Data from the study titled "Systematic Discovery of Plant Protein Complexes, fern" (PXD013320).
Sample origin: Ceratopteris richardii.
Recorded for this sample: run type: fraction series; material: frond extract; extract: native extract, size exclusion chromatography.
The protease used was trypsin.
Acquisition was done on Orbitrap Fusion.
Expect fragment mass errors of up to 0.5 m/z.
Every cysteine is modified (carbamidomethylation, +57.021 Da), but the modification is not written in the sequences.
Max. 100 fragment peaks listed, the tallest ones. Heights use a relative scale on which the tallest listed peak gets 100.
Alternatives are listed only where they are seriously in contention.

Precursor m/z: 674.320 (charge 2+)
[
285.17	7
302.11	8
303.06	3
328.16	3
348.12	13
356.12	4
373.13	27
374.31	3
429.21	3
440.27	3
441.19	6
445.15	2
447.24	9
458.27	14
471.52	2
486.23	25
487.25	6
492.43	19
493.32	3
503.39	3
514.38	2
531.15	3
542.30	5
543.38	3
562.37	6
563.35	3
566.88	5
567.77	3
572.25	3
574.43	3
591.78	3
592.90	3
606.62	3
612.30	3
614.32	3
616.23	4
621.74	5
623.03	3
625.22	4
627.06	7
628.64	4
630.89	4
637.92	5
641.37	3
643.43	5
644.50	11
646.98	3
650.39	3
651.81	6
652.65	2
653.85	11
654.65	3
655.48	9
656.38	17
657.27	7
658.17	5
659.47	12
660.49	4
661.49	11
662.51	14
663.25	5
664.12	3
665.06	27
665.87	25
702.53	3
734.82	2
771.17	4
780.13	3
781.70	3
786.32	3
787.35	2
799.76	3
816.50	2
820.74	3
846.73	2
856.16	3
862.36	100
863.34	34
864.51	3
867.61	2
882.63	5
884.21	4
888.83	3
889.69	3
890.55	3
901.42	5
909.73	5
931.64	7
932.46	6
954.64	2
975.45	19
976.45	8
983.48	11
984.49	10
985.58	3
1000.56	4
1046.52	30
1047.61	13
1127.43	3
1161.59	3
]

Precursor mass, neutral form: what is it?
Mass (neutral) 1346.625 Da, computed as (m/z − 1.00728) × 2.

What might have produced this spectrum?
WDAIWNDVGSGK
Confidence: confident
Runners-up: -

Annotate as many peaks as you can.
862.36 [y8] | 863.34 [y8 isotope] | 1046.52 [y10] | 373.13 [b3] | 486.23 [b4] | 975.45 [y9] | 458.27 [a4] | 348.12 [y4] | 1047.61 [y10 isotope] | 983.48 [b8-NH3] | 447.24 [y5] | 976.45 [y9 isotope] | 302.11 [b2] | 487.25 [b4 isotope] | 562.37 [y6] | 901.42 [b7] | 1161.59 [y11] | 563.35 [y6 isotope] | 374.31 [b3 isotope] | 786.32 [b6] | 429.21 [y5-H2O] | 1127.43 [b10-NH3]

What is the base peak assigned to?
Ion y8 is the peak at m/z 862.36: the last 8 residues (WNDVGSGK), charge 1+.